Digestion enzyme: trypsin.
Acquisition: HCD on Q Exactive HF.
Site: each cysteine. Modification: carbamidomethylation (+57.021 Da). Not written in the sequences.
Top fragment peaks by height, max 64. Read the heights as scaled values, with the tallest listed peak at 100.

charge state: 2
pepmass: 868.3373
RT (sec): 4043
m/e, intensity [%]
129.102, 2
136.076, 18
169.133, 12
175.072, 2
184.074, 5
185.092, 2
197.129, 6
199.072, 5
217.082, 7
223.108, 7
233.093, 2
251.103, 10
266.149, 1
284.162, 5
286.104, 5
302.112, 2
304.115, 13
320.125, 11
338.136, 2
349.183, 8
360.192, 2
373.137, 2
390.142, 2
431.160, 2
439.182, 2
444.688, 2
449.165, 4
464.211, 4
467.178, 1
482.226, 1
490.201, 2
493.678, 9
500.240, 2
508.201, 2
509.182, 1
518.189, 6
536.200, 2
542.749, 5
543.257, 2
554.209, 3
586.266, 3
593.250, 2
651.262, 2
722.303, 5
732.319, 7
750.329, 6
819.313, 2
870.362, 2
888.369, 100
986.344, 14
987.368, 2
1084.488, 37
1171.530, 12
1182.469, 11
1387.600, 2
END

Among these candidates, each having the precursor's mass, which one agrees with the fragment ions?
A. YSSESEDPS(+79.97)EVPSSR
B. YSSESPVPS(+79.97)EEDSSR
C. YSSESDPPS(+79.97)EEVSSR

B - YSSESPVPS(+79.97)EEDSSR. b and y ions that find a matching peak: 6 for A, 12 for B and 6 for C.

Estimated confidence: firm, 99%
Peak assignments: 349.183 is y(3), 464.211 is y(4), 593.250 is y(5), 986.344 is y(8), 493.678 is y(8)^2, 1182.469 is y(10), 251.103 is b(2), 338.136 is b(3), 467.178 is b(4), 554.209 is b(5), 651.262 is b(6), 750.329 is b(7), 888.369 is y(8)-98, 444.688 is y(8)-98^2, 1084.488 is y(10)-98, 542.749 is y(10)-98^2, 1171.530 is y(11)-98, 586.266 is y(11)-98^2, 1387.600 is y(13)-98, 233.093 is b(2)-18, 320.125 is b(3)-18, 449.165 is b(4)-18, 536.200 is b(5)-18, 732.319 is b(7)-18, 223.108 is a(2), 439.182 is a(4), 169.133 is internal PV-28, 175.072 is internal SS, 185.092 is internal SP, 197.129 is internal PV, 199.072 is internal SE-18, 217.082 is internal SE, 266.149 is internal SPV-18, 284.162 is internal SPV, 286.104 is internal SSE-18, 304.115 is internal SSE, 136.076 is imm(Y)